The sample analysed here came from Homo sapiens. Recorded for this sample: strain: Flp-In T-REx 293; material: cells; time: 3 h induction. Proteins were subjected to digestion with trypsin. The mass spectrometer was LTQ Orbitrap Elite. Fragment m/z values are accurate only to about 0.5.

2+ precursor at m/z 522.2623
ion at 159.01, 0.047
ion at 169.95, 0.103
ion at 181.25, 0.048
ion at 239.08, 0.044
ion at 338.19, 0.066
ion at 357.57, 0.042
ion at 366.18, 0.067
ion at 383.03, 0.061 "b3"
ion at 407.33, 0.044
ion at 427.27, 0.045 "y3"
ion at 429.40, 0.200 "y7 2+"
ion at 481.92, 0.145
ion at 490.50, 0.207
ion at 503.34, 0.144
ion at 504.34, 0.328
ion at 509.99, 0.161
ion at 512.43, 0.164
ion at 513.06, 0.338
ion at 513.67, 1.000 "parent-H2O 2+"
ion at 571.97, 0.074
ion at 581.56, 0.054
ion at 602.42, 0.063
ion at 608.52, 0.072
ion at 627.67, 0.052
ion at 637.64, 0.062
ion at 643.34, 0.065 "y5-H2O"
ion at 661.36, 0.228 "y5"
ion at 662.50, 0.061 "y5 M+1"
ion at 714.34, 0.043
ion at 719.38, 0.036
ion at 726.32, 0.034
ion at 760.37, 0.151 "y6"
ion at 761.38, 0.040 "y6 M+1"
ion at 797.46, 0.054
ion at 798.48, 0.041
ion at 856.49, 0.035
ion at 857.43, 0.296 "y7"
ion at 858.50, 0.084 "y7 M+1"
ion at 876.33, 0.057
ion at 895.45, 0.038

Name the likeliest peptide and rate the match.
  WPVSM(+15.99)FEK(+4.03) (99%)

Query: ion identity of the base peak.
That's parent-H2O 2+ at m/z 513.67, in other words the whole peptide after loss of water.

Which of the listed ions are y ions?
y3, y5, y6 and y7.

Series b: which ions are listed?
b3.

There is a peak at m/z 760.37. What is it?
m/z 760.37 is y6: the last 6 residues (VSMFEK), charge 1+.